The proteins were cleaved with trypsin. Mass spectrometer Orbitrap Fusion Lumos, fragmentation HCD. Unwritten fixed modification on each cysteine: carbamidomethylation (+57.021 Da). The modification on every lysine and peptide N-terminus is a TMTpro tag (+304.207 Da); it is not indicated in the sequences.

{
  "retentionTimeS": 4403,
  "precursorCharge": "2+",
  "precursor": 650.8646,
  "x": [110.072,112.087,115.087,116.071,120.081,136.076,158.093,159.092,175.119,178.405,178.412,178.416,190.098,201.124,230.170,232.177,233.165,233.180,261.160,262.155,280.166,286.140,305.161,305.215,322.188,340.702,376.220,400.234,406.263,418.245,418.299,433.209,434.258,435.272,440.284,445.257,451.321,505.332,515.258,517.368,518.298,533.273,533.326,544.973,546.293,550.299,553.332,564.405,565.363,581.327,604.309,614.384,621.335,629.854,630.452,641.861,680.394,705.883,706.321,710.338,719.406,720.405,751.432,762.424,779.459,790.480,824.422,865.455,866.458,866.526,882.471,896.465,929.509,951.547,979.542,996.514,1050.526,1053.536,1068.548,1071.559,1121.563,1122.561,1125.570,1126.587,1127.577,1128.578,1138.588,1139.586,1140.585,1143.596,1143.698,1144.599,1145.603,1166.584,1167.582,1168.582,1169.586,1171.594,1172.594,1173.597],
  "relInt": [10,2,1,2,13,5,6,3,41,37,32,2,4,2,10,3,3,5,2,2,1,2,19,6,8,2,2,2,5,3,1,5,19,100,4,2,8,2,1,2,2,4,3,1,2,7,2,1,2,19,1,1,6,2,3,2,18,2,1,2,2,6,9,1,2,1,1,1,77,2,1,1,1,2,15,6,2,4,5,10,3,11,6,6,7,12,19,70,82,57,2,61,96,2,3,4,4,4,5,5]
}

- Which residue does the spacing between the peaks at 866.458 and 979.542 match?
  Here the gap is 113.084, a match for leucine or isoleucine (L/I) with its residue mass of 113.084.

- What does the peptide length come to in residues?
  It has 8 residues.

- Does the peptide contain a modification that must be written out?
  No.

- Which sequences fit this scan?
  EFVADIFR
Probability: 99%

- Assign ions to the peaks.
  m/z 112.087: imm(R-NH3)
m/z 120.081: imm(F)
m/z 158.093: y(1)-NH3
m/z 175.119: y(1)
m/z 286.140: int. VAD
m/z 305.161: y(2)-NH3
m/z 305.215: intact tag
m/z 322.188: y(2)
m/z 406.263: a(1)
m/z 418.245: y(3)-NH3
m/z 433.209: int. FVAD
m/z 434.258: b(1)
m/z 435.272: y(3)
m/z 533.273: y(4)-NH3
m/z 550.299: y(4)
m/z 553.332: a(2)
m/z 581.327: b(2)
m/z 604.309: y(5)-NH3
m/z 621.335: y(5)
m/z 641.861: p-H2O++
m/z 680.394: b(3)
m/z 720.405: y(6)
m/z 751.432: b(4)
m/z 866.458: b(5)
m/z 951.547: a(6)
m/z 979.542: b(6)

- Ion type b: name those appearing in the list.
  b1, b2, b3, b4, b5 and b6.

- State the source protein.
  DDB1- and CUL4-associated factor 15 (DCAF15, Q66K64), residues 322 to 329.

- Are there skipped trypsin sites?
  None.

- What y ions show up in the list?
  y1, y2, y3, y4, y5 and y6.